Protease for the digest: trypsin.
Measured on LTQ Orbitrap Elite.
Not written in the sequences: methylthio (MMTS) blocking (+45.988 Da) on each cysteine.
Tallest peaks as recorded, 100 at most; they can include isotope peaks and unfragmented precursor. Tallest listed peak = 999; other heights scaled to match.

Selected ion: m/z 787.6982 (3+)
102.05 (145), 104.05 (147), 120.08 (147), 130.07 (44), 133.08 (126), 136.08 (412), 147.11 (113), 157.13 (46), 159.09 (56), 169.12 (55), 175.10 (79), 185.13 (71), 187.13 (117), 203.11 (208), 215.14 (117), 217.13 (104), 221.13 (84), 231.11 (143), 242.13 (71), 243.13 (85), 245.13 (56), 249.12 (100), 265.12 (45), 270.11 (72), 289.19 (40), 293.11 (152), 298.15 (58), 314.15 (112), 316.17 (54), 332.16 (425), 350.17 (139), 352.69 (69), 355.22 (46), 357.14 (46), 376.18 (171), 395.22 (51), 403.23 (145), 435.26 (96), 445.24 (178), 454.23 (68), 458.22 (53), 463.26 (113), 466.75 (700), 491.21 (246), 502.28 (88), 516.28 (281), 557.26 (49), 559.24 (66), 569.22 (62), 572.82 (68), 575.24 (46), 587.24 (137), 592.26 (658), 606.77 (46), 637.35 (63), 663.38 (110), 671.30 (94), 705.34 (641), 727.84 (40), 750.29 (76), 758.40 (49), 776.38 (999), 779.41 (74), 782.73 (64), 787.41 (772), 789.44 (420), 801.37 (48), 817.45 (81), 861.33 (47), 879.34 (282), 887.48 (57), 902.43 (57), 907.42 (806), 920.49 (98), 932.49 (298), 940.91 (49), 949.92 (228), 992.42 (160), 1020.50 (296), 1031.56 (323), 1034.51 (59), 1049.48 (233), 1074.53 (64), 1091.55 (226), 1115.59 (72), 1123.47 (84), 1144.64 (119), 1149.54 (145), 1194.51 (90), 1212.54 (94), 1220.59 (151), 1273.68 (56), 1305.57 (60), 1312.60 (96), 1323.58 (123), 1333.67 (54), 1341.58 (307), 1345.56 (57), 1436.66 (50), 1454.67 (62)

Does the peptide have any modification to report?
The answer is no.

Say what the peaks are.
E immonium at 102.05, M immonium at 104.05, F immonium at 120.08, Y immonium at 136.08, y1 at 147.11, a2 at 221.13, b2-H2O at 231.11, EI internal at 243.13, IM internal at 245.13, b2 at 249.12, EY-CO internal at 265.12, PDG internal at 270.11, EY internal at 293.11, IMA internal at 316.17, b3-H2O at 332.16, b3 at 350.17, PDGS internal at 357.14, y3 at 376.18, a4 at 435.26, b4 at 463.26, y4 at 491.21, y5-NH3 at 575.24, y5 at 592.26, y6 at 705.34, y7 at 776.38, b8-H2O at 801.37, b9-H2O at 902.43, y8 at 907.42, y17-H2O²⁺ at 940.91, y17²⁺ at 949.92, y9 at 1020.50, b10 at 1049.48, y10 at 1149.54, b11 at 1212.54, y11 at 1312.60, b12-H2O at 1323.58, b12 at 1341.58, b13-H2O at 1436.66, b13 at 1454.67

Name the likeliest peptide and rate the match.
FTTLPDGSTEYEIMAITDNDK, secure

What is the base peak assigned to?
That peak, m/z 776.38, is y7: the last 7 residues (AITDNDK), charge 1+.